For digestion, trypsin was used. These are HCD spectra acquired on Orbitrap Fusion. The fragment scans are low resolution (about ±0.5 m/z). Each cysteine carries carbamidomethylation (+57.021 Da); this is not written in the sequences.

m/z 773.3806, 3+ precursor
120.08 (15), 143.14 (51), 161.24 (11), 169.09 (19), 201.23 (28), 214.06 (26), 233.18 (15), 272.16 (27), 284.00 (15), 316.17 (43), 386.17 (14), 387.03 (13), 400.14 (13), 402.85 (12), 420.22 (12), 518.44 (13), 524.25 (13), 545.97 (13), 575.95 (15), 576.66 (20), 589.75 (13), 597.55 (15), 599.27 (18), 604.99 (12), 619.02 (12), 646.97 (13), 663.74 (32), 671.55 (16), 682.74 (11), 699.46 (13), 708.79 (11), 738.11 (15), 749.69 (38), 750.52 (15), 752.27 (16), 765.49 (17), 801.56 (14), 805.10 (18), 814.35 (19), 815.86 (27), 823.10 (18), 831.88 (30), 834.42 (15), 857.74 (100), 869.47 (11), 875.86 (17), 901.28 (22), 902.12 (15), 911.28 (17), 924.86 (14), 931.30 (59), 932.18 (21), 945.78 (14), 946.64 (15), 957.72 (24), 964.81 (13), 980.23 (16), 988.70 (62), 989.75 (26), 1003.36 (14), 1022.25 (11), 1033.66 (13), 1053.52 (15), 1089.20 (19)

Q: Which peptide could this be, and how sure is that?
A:
- AAAEDFSEGDALLTAGERIEPR	near certain, 99%

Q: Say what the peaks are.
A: y16++ 857.74; y18++ 988.70; y17++ 931.30; b2+ 143.14; y14++ 749.69; y12++ 663.74; y3++ 201.23; y2+ 272.16; b3+ 214.06; Imm-F 120.08

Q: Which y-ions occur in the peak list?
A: y2, y3, y12, y14, y16, y17 and y18.